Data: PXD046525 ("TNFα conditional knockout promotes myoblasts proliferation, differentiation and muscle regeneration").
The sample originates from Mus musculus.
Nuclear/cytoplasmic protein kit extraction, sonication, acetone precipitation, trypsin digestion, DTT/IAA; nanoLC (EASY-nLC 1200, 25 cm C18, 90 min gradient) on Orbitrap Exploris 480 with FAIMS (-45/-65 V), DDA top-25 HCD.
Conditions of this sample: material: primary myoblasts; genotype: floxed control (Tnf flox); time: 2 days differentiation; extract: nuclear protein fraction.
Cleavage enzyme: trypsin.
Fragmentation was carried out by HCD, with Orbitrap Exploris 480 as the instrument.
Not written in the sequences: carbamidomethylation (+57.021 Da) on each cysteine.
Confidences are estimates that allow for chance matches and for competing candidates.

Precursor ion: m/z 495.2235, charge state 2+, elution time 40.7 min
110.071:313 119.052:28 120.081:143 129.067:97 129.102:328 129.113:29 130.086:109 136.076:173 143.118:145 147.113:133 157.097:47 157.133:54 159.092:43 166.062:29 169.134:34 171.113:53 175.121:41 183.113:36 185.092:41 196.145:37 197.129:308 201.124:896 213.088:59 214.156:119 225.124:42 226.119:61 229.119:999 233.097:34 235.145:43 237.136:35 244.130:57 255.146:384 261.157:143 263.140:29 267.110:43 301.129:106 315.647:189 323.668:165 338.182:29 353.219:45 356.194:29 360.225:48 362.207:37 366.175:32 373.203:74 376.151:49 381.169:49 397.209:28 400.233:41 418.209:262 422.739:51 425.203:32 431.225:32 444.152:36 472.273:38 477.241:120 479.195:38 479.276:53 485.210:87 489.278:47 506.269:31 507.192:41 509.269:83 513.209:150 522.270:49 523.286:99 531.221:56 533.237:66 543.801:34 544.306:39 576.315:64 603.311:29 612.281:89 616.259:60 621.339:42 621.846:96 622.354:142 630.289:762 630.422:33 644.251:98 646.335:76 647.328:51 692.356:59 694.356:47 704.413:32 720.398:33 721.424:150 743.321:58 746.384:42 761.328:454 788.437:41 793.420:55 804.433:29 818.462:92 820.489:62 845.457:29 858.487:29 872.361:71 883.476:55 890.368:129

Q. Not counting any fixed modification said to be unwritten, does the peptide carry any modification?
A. The answer is no.

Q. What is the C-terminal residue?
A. Valine, i.e. V.

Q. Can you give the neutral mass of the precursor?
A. Evaluating 2 × (m/z − 1.00728) gives 988.432 Da.

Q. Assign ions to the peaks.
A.
y2 +HV	255.146
y3 +Y	418.209
y4 +D	533.237
y5 +P	630.289
y5²⁺	315.647
y6 +M	761.328
y6²⁺	381.169
y7 +E	890.368
b2 +VE	229.119
b7	872.361
y2-H2O	237.136
y5-H2O	612.281
y6-H2O	743.321
a2	201.124
PD-CO internal	185.092
PD internal	213.088
YH internal	301.129
PDY internal	376.151
MPDY internal	507.192
PDYH internal	513.209
H immonium	110.071
Y immonium	136.076

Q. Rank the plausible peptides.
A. VEMPDYHV
Match confidence: high, 99%
Probable second peptide in the scan: QIGVEHVVVYVNK [z=3] - y1 147.113, y2 261.157, y3 360.225, y4 523.286, y5 622.354, y6 721.424, y7 820.489